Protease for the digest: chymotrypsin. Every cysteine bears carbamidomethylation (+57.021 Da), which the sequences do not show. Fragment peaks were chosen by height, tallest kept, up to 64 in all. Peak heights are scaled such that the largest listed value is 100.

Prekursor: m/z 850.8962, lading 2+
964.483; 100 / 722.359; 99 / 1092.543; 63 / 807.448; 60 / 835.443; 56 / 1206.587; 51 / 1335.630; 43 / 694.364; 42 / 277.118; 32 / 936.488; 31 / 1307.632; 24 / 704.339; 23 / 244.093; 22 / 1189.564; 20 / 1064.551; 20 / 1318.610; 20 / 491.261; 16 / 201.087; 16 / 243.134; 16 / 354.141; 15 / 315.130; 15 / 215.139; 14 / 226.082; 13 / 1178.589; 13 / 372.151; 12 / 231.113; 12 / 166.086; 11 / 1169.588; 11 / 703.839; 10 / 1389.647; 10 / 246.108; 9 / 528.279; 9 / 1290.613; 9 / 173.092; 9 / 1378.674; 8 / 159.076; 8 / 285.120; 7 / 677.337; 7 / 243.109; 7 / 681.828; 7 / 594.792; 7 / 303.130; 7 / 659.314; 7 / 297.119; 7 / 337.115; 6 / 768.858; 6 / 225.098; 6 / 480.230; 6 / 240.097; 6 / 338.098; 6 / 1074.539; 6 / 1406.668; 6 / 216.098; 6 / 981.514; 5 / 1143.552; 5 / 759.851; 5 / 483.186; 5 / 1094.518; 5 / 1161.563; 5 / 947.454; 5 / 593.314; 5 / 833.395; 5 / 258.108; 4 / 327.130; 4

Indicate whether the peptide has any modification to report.
No modification to report.

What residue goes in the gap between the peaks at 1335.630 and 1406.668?
Here the gap is 71.038, a match for alanine (A) with its residue mass of 71.037.

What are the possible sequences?
LEERGHLEQNEAEF 99%

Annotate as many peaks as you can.
y1 166.086; b2 243.134; b4 528.279; b6 722.359; b7 835.443; b8 964.483; b9 1092.543; b10 1206.587; b11 1335.630; b12 1406.668; b12++ 703.839; y2-H2O 277.118; b8-NH3 947.454; b9-H2O 1074.539; b10-NH3 1189.564; b10-H2O++ 594.792; b11-NH3 1318.610; b11-H2O++ 659.314; b12-NH3 1389.647; b13-NH3++ 759.851; a2 215.139; a6 694.364; a7 807.448; a8 936.488; a9 1064.551; a10 1178.589; a11 1307.632; a12 1378.674; EA-CO internal 173.092; EA internal 201.087; NE-CO internal 216.098; NE-H2O internal 226.082; EQ-H2O internal 240.097; QN internal 243.109; NE internal 244.093; EQ internal 258.108; NEA-H2O internal 297.119; NEA internal 315.130; EQN-H2O internal 354.141; EQN internal 372.151; ERGH internal 480.230

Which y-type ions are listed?
y1.